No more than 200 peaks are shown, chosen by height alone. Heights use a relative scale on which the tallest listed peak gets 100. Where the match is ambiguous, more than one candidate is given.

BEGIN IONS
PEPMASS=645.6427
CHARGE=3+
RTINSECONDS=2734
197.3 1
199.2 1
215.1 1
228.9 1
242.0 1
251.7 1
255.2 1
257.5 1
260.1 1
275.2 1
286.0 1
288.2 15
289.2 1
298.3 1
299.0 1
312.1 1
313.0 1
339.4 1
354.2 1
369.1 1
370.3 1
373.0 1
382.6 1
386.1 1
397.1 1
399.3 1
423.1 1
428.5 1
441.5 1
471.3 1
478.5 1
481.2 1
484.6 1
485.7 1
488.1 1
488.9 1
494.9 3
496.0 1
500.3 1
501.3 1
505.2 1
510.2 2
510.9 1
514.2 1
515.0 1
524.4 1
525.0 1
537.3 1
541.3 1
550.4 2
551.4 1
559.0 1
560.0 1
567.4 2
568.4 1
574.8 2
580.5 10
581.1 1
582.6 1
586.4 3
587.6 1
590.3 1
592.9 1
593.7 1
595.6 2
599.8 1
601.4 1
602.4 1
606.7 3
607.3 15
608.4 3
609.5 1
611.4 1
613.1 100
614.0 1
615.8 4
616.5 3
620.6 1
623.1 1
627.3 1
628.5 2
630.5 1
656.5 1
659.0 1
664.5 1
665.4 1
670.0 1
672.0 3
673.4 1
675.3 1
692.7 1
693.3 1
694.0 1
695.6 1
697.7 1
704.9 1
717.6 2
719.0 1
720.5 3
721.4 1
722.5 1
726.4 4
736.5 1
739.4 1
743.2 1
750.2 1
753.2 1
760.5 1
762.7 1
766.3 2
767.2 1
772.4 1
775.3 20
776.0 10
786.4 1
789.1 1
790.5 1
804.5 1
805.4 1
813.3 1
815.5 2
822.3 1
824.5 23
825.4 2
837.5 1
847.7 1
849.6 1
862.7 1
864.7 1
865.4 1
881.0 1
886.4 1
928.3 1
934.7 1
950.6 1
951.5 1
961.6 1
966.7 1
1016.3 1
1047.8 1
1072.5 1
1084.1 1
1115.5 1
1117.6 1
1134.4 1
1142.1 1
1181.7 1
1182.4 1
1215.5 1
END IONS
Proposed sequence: VLRGS(ph)KS(ph)PTELGFDLR
Probability: 80%
Alternative assignments: VLRGSKS(ph)PT(ph)ELGFDLR (10%); VLRGS(ph)KSPT(ph)ELGFDLR (5%)
The peaks do not settle the modification site.
Measured neutral mass: 1933.906 Da
Interpreted peaks, assuming the first: {"613.1": "prec-H3PO4^3+", "824.5": "b14^2+", "607.3": "y5", "288.2": "y2", "615.8": "b11-H3PO4^2+", "494.9": "b9-H3PO4^2+", "672.0": "y11^2+", "720.5": "y6", "550.4": "y4", "815.5": "b14-H2O^2+", "721.4": "y6 isotope", "551.4": "y4 isotope"}

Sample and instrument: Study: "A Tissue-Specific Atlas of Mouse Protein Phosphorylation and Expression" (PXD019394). Source species: Mus musculus. Recorded for this sample: run type: fraction series; material: testis; extract: phosphopeptides, SCX-IMAC enrichment; fraction: 9. The digestion used trypsin. How were the spectra acquired? On LTQ Orbitrap, using CID. MS2 resolution: low (0.5 m/z tolerance).